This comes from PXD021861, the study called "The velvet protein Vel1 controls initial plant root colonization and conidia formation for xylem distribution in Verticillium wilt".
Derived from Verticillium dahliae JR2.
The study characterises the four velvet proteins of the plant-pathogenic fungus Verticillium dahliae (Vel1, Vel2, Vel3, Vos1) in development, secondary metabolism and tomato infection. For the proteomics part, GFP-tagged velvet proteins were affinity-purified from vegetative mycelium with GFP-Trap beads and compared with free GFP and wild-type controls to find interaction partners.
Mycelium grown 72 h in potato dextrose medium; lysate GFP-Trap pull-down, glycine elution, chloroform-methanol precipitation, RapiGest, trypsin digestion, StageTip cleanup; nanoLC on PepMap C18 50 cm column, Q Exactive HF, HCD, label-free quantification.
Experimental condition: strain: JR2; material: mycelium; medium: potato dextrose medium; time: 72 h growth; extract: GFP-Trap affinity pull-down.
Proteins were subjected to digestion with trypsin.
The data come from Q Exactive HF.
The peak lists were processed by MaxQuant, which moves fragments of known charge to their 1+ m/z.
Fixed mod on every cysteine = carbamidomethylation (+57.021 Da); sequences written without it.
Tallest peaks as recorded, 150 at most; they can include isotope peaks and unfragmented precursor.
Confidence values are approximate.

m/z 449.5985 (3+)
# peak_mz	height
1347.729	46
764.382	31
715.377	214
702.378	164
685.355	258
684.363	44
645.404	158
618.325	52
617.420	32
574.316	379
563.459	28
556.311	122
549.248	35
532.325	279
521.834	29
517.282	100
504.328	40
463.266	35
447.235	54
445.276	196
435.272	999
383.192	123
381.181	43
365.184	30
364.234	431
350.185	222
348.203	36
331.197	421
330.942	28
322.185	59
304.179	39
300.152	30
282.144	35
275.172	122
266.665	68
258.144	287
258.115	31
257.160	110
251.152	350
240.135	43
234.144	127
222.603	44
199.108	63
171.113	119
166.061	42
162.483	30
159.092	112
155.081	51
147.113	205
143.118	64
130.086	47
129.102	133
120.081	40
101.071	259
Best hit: LHLAPLQEGIQK
Match probability: 0.99
Next best: none found
Monoisotopic mass: 1345.7718 Da
Explained intensity: 69%
Cleavages seen: 9 of 11
Precursor neutral mass: 1345.774 Da
Order not shown by the fragments: L1-H2, G9-I10
Peak assignments: 101.07 -> imm. Q; 129.10 -> y1-H2O; 130.09 -> y1-NH3; 143.12 -> internal GI-CO; 147.11 -> y1; 171.11 -> internal GI; 251.15 -> b2; 257.16 -> y2-H2O; 258.14 -> y2-NH3; 266.67 -> b5(2+); 275.17 -> y2; 322.19 -> internal HLA; 364.23 -> b3; 435.27 -> b4; 445.28 -> y4; 504.33 -> a5; 532.33 -> b5; 556.31 -> y5-H2O; 574.32 -> y5; 645.40 -> b6; 684.36 -> y6-H2O; 685.36 -> y6-NH3; 702.38 -> y6